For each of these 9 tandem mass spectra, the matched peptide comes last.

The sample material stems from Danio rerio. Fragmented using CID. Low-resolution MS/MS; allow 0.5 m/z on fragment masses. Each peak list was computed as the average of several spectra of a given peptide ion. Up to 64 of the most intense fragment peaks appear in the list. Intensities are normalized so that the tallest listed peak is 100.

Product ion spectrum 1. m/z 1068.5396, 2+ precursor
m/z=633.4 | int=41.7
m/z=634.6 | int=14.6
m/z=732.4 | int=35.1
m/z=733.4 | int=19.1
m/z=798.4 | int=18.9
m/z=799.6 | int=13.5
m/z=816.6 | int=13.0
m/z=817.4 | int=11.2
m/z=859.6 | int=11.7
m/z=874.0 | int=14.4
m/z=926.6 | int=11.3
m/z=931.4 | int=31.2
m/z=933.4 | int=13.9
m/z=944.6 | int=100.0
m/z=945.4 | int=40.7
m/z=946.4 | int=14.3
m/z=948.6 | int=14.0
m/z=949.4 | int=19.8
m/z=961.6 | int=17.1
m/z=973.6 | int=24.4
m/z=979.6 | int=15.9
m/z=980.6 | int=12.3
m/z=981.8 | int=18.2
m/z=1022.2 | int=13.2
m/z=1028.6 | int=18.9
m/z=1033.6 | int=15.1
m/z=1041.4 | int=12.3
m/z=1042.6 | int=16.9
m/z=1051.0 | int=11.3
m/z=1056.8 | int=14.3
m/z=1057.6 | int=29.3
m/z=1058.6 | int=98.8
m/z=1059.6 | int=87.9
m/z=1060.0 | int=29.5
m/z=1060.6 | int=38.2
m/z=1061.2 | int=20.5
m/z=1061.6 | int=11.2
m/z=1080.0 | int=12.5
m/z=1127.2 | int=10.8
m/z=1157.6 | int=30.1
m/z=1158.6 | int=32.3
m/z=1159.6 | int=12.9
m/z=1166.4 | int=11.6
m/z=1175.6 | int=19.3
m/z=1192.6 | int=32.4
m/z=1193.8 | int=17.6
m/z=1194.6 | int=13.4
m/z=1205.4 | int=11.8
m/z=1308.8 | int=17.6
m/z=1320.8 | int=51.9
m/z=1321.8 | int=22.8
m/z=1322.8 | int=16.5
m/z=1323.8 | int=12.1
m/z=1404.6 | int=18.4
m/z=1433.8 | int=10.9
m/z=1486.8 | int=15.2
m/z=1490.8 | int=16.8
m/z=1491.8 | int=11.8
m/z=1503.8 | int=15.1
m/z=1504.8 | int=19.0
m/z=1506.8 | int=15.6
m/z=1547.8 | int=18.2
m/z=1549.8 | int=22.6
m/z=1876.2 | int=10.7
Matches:
1. AAELGFGGIYVNPDVGGSGLSR: 0.90
PTMs: none | Order not shown by the fragments: A1-F6, P13-D14, G16-R22
Fragment annotation:
y(7)	633.4
y(7) isotope	634.6
y(8)	732.4
y(8) isotope	733.4
b(9)-H2O	798.4
b(9)	816.6
y(10)-H2O	926.6
y(10)	944.6
y(10) isotope	945.4
b(10)-H2O	961.6
b(10)	979.6
b(10) isotope	980.6
y(11)	1058.6
y(12)	1157.6
b(12)-NH3	1175.6
b(12)	1192.6
y(13)	1320.8
y(13) isotope	1321.8
b(14)	1404.6
y(14)	1433.8
b(15)-NH3	1486.8
y(15)	1490.8
y(15) isotope	1491.8
b(15)	1503.8
y(16)	1547.8

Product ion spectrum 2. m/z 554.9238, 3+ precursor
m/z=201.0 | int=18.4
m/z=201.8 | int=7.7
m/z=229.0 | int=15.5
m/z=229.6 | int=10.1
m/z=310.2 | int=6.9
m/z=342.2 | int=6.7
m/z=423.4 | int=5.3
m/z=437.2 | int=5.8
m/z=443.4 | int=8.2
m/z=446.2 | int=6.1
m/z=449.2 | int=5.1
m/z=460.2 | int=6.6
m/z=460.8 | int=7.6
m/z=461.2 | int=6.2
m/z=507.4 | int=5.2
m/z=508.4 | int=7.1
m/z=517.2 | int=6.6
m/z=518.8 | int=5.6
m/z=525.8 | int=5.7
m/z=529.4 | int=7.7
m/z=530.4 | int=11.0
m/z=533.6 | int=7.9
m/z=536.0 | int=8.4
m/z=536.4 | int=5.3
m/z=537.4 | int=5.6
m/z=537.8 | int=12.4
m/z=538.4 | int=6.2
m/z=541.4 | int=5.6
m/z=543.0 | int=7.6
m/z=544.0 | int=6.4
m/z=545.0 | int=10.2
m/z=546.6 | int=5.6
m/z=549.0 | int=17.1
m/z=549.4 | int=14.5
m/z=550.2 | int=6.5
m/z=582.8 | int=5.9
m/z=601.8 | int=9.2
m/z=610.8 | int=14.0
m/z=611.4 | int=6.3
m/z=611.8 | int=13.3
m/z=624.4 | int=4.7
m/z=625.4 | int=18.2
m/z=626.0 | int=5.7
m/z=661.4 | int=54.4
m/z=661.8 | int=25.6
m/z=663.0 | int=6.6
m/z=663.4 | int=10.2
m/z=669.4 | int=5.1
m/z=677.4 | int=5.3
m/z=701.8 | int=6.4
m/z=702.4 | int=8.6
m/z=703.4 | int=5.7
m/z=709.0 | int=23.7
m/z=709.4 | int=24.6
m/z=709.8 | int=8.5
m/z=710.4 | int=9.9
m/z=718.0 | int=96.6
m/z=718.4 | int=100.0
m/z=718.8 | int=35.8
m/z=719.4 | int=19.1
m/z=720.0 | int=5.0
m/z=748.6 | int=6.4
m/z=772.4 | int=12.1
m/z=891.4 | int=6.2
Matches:
1. DIITGDEM(ox)FSDIYK: 0.99
PTMs: oxidation on M8 | Species: Danio rerio | Order not shown by the fragments: D1-I2, G5-E7, Y13-K14
Fragment annotation:
a(2)	201.0
b(2)	229.0
y(2)	310.2
b(3)	342.2
y(3)	423.4
b(4)	443.4
y(7)(2+)	460.2
y(4)	538.4
precursor-H2O(3+)	549.0
y(10)-H2O(2+)	601.8
y(10)(2+)	610.8
y(5)	625.4
y(11)(2+)	661.4
b(12)(2+)	677.4
y(12)-H2O(2+)	709.0
y(12)(2+)	718.0
y(6)	772.4
b(8)	891.4

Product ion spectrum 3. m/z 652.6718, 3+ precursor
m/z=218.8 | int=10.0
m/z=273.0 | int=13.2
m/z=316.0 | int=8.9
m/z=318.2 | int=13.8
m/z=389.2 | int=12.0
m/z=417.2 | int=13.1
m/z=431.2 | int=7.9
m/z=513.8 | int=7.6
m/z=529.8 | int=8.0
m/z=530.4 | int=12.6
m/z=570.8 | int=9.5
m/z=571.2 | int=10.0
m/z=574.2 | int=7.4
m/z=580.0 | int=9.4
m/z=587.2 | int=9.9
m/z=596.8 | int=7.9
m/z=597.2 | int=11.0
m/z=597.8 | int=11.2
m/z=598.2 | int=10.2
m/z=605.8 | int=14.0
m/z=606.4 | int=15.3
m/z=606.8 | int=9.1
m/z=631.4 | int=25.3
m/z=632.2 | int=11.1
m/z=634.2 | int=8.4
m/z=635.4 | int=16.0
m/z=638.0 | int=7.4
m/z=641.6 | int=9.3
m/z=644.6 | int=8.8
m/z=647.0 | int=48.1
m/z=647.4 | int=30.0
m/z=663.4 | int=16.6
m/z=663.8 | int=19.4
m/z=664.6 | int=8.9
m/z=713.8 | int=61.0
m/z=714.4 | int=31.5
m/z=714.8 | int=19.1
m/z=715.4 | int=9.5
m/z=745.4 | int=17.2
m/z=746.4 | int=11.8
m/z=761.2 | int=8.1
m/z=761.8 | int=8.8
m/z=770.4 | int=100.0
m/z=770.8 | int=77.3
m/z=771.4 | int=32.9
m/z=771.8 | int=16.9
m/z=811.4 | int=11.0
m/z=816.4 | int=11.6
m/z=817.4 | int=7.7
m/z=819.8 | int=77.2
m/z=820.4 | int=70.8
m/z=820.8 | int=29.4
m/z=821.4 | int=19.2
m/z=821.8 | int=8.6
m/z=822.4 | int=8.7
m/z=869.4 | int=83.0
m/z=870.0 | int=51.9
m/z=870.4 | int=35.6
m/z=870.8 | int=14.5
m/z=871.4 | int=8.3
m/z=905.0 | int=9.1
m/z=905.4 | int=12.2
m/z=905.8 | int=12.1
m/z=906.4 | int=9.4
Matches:
1. FAVVITDGHVTANPC(cam)GGIK: 0.99
PTMs: carbamidomethylation on C15 | Order not shown by the fragments: T6-D7, G8-T11, N13-I18
Fragment annotation:
b(3)	318.2
b(4)	417.2
b(5)	530.4
b(11)(2+)	571.2
y(12)-H2O(2+)	596.8
y(12)(2+)	605.8
y(6) or b(6)	631.4
precursor-H2O(3+)	647.0
y(13)(2+) or b(13)(2+)	663.4
y(14)(2+)	713.8
y(7)	745.4
y(15)(2+)	770.4
y(8)	816.4
y(8) isotope	817.4
y(16)(2+)	819.8
y(17)(2+)	869.4
y(18)(2+)	905.0
b(18)(2+)	905.8

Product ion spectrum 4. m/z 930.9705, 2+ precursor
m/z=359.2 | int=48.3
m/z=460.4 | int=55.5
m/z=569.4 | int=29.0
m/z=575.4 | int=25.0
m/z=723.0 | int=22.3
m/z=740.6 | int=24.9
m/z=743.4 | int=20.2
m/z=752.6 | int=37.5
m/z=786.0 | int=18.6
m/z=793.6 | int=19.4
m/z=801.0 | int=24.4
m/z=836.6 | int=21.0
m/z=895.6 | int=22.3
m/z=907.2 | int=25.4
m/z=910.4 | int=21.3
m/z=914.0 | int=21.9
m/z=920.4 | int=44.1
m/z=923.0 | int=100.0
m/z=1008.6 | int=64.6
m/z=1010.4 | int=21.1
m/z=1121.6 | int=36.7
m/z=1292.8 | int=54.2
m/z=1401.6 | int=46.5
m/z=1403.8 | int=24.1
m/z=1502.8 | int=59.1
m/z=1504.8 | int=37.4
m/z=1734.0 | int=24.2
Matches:
1. KDDPIGNLNTAFDIAEK: 0.90
PTMs: none | Order not shown by the fragments: K1-D3, P4-I5, G6-N7, N9-T10, A11-F12, I14-K17
Fragment annotation:
b(3)	359.2
y(4)	460.4
b(5)	569.4
y(5)	575.4
b(7)	740.6
y(7)	793.6
b(8)-NH3	836.6
y(9)	1008.6
y(10)	1121.6
y(12)	1292.8
b(13)	1401.6
y(14)	1502.8

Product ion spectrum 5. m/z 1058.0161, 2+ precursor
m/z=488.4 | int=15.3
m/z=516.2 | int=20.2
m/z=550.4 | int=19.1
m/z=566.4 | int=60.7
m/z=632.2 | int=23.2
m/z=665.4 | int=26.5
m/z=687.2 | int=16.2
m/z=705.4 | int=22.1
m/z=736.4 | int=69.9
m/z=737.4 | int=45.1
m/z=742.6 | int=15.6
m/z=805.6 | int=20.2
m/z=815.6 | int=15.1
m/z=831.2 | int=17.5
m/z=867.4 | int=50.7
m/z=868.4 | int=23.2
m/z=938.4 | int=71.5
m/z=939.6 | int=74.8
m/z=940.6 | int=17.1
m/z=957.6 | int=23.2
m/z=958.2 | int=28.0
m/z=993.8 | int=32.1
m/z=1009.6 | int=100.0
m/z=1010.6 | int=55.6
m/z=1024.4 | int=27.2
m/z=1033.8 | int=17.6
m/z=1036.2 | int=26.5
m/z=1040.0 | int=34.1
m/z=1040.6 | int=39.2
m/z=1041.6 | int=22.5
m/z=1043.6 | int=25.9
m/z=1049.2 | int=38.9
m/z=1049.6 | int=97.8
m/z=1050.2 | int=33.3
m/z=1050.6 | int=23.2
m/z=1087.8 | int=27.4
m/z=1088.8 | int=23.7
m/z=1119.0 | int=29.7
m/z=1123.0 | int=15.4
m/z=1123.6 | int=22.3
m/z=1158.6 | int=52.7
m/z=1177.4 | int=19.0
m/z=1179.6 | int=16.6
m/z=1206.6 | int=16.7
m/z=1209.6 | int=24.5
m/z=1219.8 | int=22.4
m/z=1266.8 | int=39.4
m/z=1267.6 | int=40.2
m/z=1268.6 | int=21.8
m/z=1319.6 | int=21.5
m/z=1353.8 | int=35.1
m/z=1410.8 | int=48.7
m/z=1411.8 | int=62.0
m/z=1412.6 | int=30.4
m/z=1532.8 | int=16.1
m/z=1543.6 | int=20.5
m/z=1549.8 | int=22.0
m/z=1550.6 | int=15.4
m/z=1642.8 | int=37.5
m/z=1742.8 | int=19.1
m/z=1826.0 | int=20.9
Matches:
1. LPYVTMGSGSLAAMAVFEDR: 0.99
PTMs: none | Order not shown by the fragments: L1-V4, T5-M6, F17-E18, D19-R20
Fragment annotation:
y(4)	566.4
y(5)	665.4
b(6)	705.4
y(6)	736.4
y(7)	867.4
y(7) isotope	868.4
y(8)	938.4
b(10)	993.8
y(9)	1009.6
y(9) isotope	1010.6
precursor-H2O(2+)	1049.2
y(11)	1209.6
y(12)	1266.8
y(13)	1353.8
y(14)	1410.8
b(16)	1549.8
y(16)	1642.8
b(18)	1826.0

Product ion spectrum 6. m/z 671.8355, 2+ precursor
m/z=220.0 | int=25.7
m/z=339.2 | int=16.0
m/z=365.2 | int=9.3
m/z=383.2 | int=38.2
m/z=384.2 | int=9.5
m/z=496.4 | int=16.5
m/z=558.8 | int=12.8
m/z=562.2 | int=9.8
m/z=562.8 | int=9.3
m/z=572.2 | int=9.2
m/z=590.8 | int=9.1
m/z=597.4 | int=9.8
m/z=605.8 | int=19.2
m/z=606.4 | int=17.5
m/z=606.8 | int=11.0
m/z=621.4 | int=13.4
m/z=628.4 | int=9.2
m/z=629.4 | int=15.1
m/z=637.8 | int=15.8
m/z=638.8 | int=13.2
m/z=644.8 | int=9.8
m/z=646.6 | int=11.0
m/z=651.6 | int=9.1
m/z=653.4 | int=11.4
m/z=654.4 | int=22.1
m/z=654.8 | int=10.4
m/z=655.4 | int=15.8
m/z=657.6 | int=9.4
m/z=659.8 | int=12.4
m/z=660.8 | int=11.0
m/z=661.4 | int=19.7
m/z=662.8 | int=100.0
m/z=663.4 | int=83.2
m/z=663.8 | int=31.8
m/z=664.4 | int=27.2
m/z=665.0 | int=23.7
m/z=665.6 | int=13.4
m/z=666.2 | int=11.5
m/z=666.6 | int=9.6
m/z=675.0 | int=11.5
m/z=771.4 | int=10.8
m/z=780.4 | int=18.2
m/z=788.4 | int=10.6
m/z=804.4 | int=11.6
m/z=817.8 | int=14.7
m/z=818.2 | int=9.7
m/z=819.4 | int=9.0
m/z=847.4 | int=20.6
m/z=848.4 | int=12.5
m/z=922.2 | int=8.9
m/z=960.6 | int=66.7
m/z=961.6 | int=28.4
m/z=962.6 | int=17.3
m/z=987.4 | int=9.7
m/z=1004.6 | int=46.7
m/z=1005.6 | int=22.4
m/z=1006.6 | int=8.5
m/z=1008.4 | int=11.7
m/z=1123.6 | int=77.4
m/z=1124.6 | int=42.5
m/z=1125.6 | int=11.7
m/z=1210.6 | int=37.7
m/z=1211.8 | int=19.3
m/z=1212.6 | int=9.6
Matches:
1. LPQPPEGQIYSN: 0.99
PTMs: none | Order not shown by the fragments: L1-Q3, P4-Q8
Fragment annotation:
y(2)	220.0
b(3)	339.2
y(3)-H2O	365.2
y(3)	383.2
y(3) isotope	384.2
y(4)	496.4
precursor-H2O(2+)	662.8
b(8)	847.4
b(8) isotope	848.4
b(9)	960.6
b(9) isotope	961.6
y(9)	1004.6
y(9) isotope	1005.6
b(10)	1123.6
b(10) isotope	1124.6
b(11)	1210.6

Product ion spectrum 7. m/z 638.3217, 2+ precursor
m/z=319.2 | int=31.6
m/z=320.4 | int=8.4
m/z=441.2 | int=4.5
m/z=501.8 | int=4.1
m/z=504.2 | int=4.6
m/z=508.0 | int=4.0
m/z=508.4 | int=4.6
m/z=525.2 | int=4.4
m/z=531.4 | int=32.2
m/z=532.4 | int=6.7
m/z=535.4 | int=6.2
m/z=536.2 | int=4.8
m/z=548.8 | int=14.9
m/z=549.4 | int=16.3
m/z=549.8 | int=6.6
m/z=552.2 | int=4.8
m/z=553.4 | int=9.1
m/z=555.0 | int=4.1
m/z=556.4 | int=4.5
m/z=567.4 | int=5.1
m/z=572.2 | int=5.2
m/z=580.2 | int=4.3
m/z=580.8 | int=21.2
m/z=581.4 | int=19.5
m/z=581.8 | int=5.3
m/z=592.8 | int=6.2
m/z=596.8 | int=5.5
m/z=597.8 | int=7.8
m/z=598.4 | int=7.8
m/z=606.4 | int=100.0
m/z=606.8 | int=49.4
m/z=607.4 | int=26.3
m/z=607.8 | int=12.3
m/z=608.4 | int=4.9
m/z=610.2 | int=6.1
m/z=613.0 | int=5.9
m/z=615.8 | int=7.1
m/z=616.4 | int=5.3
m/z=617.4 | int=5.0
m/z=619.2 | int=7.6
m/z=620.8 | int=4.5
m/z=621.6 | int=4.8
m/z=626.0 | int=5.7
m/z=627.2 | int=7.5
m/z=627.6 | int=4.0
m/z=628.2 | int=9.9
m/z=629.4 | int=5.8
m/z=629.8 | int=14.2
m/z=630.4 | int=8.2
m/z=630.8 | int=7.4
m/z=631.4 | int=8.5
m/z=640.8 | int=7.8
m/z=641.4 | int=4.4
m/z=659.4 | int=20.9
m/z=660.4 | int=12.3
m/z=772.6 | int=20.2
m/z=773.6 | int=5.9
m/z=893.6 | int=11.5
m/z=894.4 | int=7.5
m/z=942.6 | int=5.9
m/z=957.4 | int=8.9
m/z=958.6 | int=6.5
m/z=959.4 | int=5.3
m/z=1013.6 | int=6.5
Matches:
1. DM(ox)AGLLKPDSGR: 0.99
PTMs: oxidation on M2 | Order not shown by the fragments: G4-L5, P8-D9, S10-R12
Fragment annotation:
y(3)	319.2
b(5)	504.2
y(5)	531.4
y(5) isotope	532.4
y(11)(2+)	580.8
y(6)-H2O	641.4
y(6)	659.4
y(7)	772.6
y(7) isotope	773.6
y(9)	942.6
b(9)	957.4
b(9) isotope	958.6
y(10)	1013.6

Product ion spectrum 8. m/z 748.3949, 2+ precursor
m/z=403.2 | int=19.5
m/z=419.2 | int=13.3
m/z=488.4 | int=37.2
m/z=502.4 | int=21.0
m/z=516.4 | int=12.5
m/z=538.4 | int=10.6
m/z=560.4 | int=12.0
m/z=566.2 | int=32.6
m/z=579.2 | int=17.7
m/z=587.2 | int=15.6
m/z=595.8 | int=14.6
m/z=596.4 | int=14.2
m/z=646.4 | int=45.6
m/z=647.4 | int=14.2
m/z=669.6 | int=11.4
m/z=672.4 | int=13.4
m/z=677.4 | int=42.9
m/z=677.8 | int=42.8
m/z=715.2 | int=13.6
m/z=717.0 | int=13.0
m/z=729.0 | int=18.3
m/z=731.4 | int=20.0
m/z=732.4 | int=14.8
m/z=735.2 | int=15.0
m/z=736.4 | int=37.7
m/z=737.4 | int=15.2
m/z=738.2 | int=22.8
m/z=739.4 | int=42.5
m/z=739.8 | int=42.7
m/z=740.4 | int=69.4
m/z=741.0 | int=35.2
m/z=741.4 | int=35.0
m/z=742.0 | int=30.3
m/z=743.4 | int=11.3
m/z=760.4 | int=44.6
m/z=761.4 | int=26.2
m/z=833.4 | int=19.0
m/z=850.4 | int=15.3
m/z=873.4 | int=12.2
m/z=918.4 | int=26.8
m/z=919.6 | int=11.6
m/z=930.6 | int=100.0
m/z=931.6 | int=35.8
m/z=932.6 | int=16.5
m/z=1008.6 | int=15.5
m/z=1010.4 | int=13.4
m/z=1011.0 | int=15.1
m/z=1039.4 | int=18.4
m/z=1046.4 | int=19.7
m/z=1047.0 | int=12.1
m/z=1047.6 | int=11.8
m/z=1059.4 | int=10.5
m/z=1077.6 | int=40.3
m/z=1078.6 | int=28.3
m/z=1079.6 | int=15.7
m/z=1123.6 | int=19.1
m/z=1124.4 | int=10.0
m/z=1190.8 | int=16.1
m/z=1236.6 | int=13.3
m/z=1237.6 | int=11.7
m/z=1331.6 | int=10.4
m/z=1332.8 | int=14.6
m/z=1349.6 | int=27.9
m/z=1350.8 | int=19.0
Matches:
1. AAYLM(ox)GLNSADLLK: 0.99
PTMs: oxidation on M5 | Order not shown by the fragments: S9-A10
Fragment annotation:
b(4)	419.2
y(4)	488.4
b(5)	566.2
y(11)(2+)	595.8
y(6)	646.4
y(6) isotope	647.4
y(12)(2+)	677.4
b(7)	736.4
b(7) isotope	737.4
precursor-H2O(2+)	739.8
y(7)-NH3	743.4
y(7)	760.4
y(7) isotope	761.4
b(8)-NH3	833.4
b(8)	850.4
y(8)	873.4
y(9)	930.6
y(9) isotope	931.6
b(10)	1008.6
y(10)	1077.6
y(10) isotope	1078.6
b(11)	1123.6
b(11) isotope	1124.4
y(11)	1190.8
b(12)	1236.6
b(12) isotope	1237.6
b(13)-H2O	1331.6
b(13)	1349.6

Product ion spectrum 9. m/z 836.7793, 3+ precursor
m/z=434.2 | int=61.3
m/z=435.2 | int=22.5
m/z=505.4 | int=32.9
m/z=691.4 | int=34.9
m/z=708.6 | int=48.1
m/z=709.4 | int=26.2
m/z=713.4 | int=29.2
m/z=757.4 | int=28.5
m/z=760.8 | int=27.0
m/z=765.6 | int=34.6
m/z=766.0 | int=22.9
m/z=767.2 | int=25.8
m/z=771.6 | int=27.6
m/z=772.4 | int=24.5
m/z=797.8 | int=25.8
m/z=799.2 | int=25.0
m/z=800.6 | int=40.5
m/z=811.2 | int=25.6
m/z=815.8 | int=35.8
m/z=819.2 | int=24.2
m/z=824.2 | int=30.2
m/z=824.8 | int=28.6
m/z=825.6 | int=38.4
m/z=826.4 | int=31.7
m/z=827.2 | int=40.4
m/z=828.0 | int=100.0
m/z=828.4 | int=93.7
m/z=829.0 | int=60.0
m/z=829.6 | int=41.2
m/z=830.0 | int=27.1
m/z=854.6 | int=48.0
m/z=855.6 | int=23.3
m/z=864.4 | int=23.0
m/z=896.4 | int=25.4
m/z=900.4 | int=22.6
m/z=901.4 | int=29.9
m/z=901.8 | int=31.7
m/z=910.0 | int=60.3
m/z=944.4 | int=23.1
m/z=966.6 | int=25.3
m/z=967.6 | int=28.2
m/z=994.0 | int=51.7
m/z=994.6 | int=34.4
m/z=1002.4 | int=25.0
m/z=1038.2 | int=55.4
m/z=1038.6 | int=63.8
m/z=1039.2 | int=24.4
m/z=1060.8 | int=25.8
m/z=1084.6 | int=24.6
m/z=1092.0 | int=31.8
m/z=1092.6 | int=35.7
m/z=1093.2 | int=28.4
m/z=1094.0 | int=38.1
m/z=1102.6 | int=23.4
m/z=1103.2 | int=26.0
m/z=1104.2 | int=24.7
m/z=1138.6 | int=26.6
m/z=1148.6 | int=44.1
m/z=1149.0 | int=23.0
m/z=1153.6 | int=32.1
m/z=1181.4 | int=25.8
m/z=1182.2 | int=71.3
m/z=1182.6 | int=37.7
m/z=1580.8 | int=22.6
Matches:
1. IVLPVSVEEYQVGQLYSVAEASK: 0.90
PTMs: none | Order not shown by the fragments: I1-V2, P4-V5, S6-V7, Y10-Q14, S17-V18, A21-K23
Fragment annotation:
y(4)	434.2
y(4) isotope	435.2
y(5)	505.4
y(7)	691.4
b(7)	708.6
b(7) isotope	709.4
b(14)(2+)	771.6
b(15)-H2O(2+)	819.2
b(15)(2+)	828.0
y(8)	854.6
y(8) isotope	855.6
y(16)(2+)	901.4
b(17)-H2O(2+)	944.4
b(9)	966.6
y(9)	967.6
y(18)(2+)	994.0
b(19)(2+)	1038.2
y(20)(2+)	1092.0
b(20)(2+)	1102.6
y(21)(2+)	1148.6